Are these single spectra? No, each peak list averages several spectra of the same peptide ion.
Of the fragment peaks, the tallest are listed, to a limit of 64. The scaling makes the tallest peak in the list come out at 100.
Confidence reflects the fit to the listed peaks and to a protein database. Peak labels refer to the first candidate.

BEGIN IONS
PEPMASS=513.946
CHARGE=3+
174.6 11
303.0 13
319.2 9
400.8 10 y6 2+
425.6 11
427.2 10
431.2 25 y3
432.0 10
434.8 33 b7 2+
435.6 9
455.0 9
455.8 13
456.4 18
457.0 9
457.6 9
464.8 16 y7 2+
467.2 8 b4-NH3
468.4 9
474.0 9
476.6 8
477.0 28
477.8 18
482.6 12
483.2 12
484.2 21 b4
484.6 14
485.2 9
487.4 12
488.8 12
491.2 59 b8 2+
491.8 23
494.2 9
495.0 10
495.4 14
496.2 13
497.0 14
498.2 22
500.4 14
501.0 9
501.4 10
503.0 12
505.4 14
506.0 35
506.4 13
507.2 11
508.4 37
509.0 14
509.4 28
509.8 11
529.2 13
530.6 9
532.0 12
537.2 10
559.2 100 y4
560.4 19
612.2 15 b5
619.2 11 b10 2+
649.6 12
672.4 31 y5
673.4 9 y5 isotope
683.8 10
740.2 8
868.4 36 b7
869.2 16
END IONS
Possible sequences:
#1 LQLEQQQIQQQR: 0.99
Mods: none | Formula: C64H110N22O22 | Intensity explained: 35% | Residues whose order the peaks leave open: L1-E4, Q11-R12

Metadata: Origin (species): Danio rerio. Precursors were fragmented using CID. The fragment scans are low resolution (about ±0.5 m/z).